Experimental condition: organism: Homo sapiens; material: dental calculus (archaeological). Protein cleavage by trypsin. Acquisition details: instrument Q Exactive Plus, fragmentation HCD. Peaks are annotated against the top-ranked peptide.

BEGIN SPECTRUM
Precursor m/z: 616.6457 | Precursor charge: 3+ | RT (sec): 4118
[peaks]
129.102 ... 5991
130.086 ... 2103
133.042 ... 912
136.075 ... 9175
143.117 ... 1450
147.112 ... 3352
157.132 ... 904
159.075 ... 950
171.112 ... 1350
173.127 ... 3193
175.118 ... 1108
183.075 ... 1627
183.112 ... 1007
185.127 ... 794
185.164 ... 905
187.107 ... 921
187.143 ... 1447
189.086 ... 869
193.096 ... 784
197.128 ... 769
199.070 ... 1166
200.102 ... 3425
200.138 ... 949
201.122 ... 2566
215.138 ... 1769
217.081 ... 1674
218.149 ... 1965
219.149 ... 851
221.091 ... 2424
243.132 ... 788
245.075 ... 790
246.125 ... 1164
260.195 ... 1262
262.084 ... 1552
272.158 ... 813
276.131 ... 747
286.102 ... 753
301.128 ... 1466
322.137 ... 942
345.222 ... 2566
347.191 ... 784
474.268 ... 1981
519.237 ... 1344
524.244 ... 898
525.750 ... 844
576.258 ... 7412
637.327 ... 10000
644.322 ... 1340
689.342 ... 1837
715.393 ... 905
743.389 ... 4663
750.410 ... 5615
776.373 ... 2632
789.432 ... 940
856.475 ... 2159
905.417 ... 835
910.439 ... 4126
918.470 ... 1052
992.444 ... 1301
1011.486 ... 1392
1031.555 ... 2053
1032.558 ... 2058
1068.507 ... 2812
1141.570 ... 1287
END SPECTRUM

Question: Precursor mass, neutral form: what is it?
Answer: Taking the proton mass 1.00728 off the m/z and then multiplying by 3 gives 1846.915 Da.

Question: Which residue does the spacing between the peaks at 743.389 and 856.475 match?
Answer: Between the peaks lies a gap of 113.086, matching leucine or isoleucine (L/I), for which the residue mass is 113.084.

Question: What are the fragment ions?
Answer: {"147.112": "y(1) +K", "218.149": "y(2) +A", "347.191": "y(3) +Q(+0.98)", "519.237": "y(5) +GD", "576.258": "y(6) +G", "689.342": "y(7) +I", "776.373": "y(8) +S", "905.417": "y(9) +E", "992.444": "y(10) +S", "644.322": "b(6)", "743.389": "b(7) +V", "856.475": "b(8) +L", "129.102": "y(1)-H2O", "130.086": "y(1)-NH3", "200.138": "y(2)-H2O", "201.122": "y(2)-NH3", "1141.570": "b(11)-H2O", "715.393": "a(7)"}

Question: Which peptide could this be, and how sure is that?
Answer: KLTN(+0.98)EGVLSESIGGDQ(+0.98)AK
Estimated confidence: good, 95%

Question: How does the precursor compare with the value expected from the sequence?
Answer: By calculation the m/z is 616.6459, which means an error of -0.4 ppm.